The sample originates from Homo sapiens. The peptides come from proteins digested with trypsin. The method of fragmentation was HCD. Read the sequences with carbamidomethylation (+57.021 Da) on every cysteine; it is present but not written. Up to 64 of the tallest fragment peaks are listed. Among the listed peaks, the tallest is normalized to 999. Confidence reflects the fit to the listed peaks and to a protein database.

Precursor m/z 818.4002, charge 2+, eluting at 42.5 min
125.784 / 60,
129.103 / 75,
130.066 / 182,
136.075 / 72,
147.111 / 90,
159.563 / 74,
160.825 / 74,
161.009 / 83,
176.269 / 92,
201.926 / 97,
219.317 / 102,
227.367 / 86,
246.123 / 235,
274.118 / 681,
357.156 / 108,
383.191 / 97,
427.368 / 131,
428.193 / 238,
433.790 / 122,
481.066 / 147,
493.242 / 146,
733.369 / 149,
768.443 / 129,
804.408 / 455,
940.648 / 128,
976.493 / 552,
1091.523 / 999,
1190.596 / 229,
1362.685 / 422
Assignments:
y1 147.111
y6 733.369
y7 804.408
y9 976.493
y10 1091.523
y11 1190.596
y13 1362.685
b2 274.118
y1-H2O 129.103
b3-H2O 357.156
b4-H2O 428.193
a2 246.123
Proposed peptide: SWTAVDTAAQ[Deamidated]ISEQK [low]; else SWTAVDTAAQISEQ[Deamidated]K [low]
From protein: HLA class I histocompatibility antigen, alpha chain E (HLA-E, P13747)
Position in protein: 153-167
Species: Homo sapiens
Observed mass: 1634.786 Da